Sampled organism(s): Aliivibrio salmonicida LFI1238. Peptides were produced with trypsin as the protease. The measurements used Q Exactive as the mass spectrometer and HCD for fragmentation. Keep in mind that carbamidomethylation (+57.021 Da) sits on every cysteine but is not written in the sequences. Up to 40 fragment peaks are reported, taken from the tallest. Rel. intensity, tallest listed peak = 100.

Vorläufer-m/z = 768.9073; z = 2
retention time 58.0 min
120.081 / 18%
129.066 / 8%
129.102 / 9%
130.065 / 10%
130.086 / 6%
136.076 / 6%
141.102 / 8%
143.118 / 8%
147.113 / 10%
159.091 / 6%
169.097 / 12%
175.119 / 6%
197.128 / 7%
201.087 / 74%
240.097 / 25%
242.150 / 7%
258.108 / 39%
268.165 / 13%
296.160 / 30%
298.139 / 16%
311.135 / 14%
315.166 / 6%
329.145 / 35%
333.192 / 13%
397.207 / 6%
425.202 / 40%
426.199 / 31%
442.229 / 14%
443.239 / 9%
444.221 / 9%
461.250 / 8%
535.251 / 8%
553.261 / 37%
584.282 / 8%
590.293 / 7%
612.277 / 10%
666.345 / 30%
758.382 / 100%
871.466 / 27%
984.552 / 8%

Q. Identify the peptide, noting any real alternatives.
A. [Gln->pyro-Glu]-QLAEQLLPAEQWK 0.99

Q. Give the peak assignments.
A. y(1)-18 (129.102), y(1)-17 (130.086), internal-PA-28 (141.102), y(1) (147.113), imm W (159.091), internal-PA (169.097), a(2) (197.128), internal-AE (201.087), internal-EQ-18 (240.097), internal-QL (242.150), internal-EQ (258.108), a(3) (268.165), b(3) (296.160), internal-PAE (298.139), internal-AEQ-18 (311.135), internal-AEQ (329.145), y(2) (333.192), a(4) (397.207), b(4) (425.202), internal-PAEQ (426.199), internal-LAEQ (442.229), y(3)-18 (443.239), y(3)-17 (444.221), y(3) (461.250), b(5)-18 (535.251), b(5) (553.261), y(4) (590.293), internal-PAEQW (612.277), b(6) (666.345), y(6) (758.382), y(7) (871.466), y(8) (984.552)

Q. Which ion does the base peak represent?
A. Peak m/z 758.382 -> y(6): the last 6 residues (PAEQWK), charge 1+.